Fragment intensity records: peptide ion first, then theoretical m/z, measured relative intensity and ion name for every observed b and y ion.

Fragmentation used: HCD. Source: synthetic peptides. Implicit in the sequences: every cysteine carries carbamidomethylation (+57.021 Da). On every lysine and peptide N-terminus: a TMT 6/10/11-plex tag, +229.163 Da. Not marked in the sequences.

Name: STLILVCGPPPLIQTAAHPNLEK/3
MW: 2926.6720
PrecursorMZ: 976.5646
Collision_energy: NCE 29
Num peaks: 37
317.2022 3 b1
376.2757 34 y1
415.2527 2 y5^2+
418.2499 5 b2
483.7821 11 y6^2+
505.3183 8 y2
519.3007 4 y7^2+
531.3340 18 b3
605.3431 8 y9^2+
644.4180 35 b4
669.3724 4 y10^2+
725.9144 3 y11^2+
732.4453 7 y4
757.5021 41 b5
829.4981 100 y5
856.5705 36 b6
879.5092 15 y14^2+
928.0356 30 y15^2+
956.5463 21 y16^2+
966.5570 20 y6
1016.6012 19 b7
1036.5616 24 y17^2+
1037.5941 19 y7
1050.0979 8 b18^2+
1073.6227 49 b8
1086.0958 9 y18^2+
1108.6312 11 y8
1142.6379 15 y19^2+
1170.6754 5 b9
1209.6790 14 y9
1255.7219 8 y21^2+
1337.7374 12 y10
1450.8215 6 y11
1477.8650 5 b12
1660.9584 5 y13
1758.0111 8 y14
1962.1295 6 b17

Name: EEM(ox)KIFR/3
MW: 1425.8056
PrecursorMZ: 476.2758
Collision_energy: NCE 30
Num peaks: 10
175.1190 100 y1
322.1874 9 y2
359.2128 16 b1
396.7683 20 y4^2+
435.2714 9 y3
488.2554 32 b2
496.7780 44 b4^2+
534.8073 10 y6^2+
553.3200 52 b5^2+
626.8542 53 b6^2+

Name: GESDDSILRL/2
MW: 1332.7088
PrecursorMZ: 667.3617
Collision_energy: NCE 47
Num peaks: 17
132.1019 2 y1
287.1917 14 b1
288.2030 22 y2
401.2871 11 y3
416.2343 23 b2
503.2663 10 b3
514.3712 4 y4
601.4032 40 y5
601.8144 2 b9^2+
618.2932 43 b4
716.4301 14 y6
733.3202 100 b5
820.3522 62 b6
831.4570 1 y7
918.4891 4 y8
933.4363 9 b7
1046.5204 7 b8

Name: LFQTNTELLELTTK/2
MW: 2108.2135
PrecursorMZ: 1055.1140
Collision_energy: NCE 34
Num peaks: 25
343.2543 100 b1
376.2757 70 y1
477.3234 58 y2
490.3227 66 b2
578.3711 71 y3
618.3813 65 b3
691.4551 72 y4
719.4290 31 b4
820.4977 45 y5
833.4719 28 b5
933.5818 37 y6
934.5195 19 b6
1063.5621 51 b7
1175.7085 20 y8
1176.6462 41 b8
1276.7561 17 y9
1289.7302 28 b9
1390.7991 20 y10
1418.7728 33 b10
1491.8468 21 y11
1531.8569 14 b11
1619.9053 13 y12
1632.9047 7 b12
1733.9523 3 b13
1766.9738 11 y13

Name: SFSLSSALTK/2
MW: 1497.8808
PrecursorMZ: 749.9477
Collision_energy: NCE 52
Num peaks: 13
317.2022 100 b1
376.2757 34 y1
418.2580 4 y6^2+
464.2707 57 b2
477.3234 22 y2
551.3027 70 b3
590.4075 7 y3
661.4446 4 y4
664.3867 25 b4
748.4766 4 y5
751.4188 27 b5
838.4508 12 b6
909.4879 5 b7

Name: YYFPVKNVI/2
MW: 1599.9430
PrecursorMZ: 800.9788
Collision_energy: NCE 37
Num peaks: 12
231.1703 9 y2
393.2336 100 b1
449.7998 3 y6^2+
556.2969 95 b2
628.8758 38 b6^2+
685.8973 80 b7^2+
702.4711 37 y4
703.3653 89 b3
735.4315 33 b8^2+
898.5923 100 y6
1045.6608 32 y7
1208.7241 21 y8

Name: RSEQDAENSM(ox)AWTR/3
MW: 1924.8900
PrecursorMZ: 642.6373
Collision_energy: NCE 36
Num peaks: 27
175.1190 18 y1
193.6393 2 b1^2+
237.1553 2 b2^2+
276.1666 6 y2
301.6766 13 b3^2+
365.7059 6 b4^2+
386.2713 1 b1
423.2194 100 b5^2+
458.7379 12 b6^2+
462.2459 8 y3
523.2592 25 b7^2+
533.2831 14 y4
580.2807 19 b8^2+
602.3459 4 b3
623.7967 14 b9^2+
680.3185 2 y5
697.3144 7 b10^2+
730.4045 2 b4
732.8329 5 b11^2+
767.3505 7 y6
845.4315 8 b5
881.3934 5 y7
916.4686 3 b6
1010.4360 2 y8
1045.5111 4 b7
1081.4731 5 y9
1159.5541 2 b8

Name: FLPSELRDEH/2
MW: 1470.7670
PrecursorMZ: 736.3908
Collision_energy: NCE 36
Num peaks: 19
156.0768 25 y1
285.1194 5 y2
377.2386 100 b1
400.1463 8 y3
490.3227 74 b2
491.7331 1 y8^2+
536.8213 16 b7^2+
556.2474 4 y4
587.3754 1 b3
594.3347 36 b8^2+
658.8560 33 b9^2+
669.3315 34 y5
674.4075 8 b4
803.4501 43 b5
885.4061 4 y7
916.5341 8 b6
982.4589 71 y8
1072.6353 1 b7
1095.5430 26 y9

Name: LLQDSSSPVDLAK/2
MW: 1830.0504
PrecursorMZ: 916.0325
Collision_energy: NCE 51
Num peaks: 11
343.2543 100 b1
376.2757 24 y1
447.3128 14 y2
456.3383 31 b2
560.3969 9 y3
584.3969 11 b3
675.4238 3 y4
699.4238 24 b4
786.4559 5 b5
873.4879 2 b6
960.5200 1 b7

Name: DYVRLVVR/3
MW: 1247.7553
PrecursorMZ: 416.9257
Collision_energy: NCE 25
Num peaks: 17
175.1190 31 y1
187.1315 2 y3^2+
243.6736 2 y4^2+
274.1874 9 y2
321.7241 3 y5^2+
345.1971 47 b1
371.2583 3 y6^2+
373.2558 17 y3
382.2186 31 b4^2+
438.7607 8 b5^2+
452.7900 100 y7^2+
486.3398 34 y4
488.2949 34 b6^2+
508.2605 33 b2
537.8291 54 b7^2+
607.3289 10 b3
975.5825 1 b6